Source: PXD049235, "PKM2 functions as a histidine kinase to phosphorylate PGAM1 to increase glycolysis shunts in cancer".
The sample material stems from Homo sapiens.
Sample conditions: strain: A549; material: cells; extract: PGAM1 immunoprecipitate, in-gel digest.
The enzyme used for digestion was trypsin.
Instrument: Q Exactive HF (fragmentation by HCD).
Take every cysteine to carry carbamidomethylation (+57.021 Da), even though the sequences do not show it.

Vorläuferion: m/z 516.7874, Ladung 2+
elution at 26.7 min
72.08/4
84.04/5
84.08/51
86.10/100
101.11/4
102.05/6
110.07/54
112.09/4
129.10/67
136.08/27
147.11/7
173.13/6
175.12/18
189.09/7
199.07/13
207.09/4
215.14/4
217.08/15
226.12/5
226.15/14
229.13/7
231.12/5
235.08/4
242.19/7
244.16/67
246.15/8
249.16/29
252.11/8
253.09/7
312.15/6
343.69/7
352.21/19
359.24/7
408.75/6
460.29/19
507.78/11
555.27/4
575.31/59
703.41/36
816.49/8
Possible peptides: {"ESLKDTIAR": "99%"}
Chemical formula: C43H77N13O16
Theoretical neutral mass: 1031.5611 Da
Cleavages seen: 7 of 8
Residues the ladder does not order: E1-S2
Ions assigned:
72.08/4 [?]
84.04/5 [imm. E-H2O]
84.08/51 [imm. K-NH3]
86.10/100 [imm. L/I]
101.11/4 [imm. K]
102.05/6 [a1+]
110.07/54 [?]
112.09/4 [imm. R-NH3]
129.10/67 [?]
136.08/27 [?]
147.11/7 [?]
173.13/6 [?]
175.12/18 [y1+]
189.09/7 [a2+]
199.07/13 [b2-H2O+]
207.09/4 [?]
215.14/4 [int(TI)]
217.08/15 [b2+]
226.12/5 [?]
226.15/14 [?]
229.13/7 [y2-NH3+]
231.12/5 [?]
235.08/4 [?]
242.19/7 [int(LK)]
244.16/67 [?]
246.15/8 [y2+]
249.16/29 [?]
252.11/8 [?]
253.09/7 [?]
312.15/6 [b3-H2O+]
343.69/7 [y6-NH3++]
352.21/19 [y6++]
359.24/7 [y3+]
408.75/6 [y7++]
460.29/19 [y4+]
507.78/11 [precursor-H2O++]
555.27/4 [b5-H2O+]
575.31/59 [y5+]
703.41/36 [y6+]
816.49/8 [y7+]